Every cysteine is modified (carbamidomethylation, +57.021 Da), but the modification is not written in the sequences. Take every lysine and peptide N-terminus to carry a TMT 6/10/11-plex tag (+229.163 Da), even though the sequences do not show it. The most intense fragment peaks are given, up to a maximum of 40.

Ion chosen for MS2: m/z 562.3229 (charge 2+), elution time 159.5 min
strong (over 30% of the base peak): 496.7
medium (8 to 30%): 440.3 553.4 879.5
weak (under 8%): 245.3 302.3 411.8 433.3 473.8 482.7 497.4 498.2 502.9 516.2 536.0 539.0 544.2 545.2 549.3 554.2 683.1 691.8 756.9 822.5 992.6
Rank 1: VTNFMGIL
Reliability: 0.99
Theoretical neutral mass: 1122.6310 Da
Error: +0.2 ppm
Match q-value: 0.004
Taxon: Paratrimastix pyriformis
Termini: one end was not made by the enzyme
Order not shown by the fragments: V1-N3, F4-M5
Labelled peaks: 245.3 y2 | 302.3 y3 | 544.2 b3 | 553.4 precursor-H2O^2 | 822.5 b5 | 879.5 b6 | 992.6 b7

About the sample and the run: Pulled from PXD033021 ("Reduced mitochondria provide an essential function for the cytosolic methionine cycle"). The sample originates from Paratrimastix pyriformis. The sample: material: cells; tmt channels: differential centrifugation subcellular fractions (LOPIT). Proteolysis was carried out with trypsin. Setup: Orbitrap Fusion, CID. The fragment scans are low resolution (about ±0.5 m/z).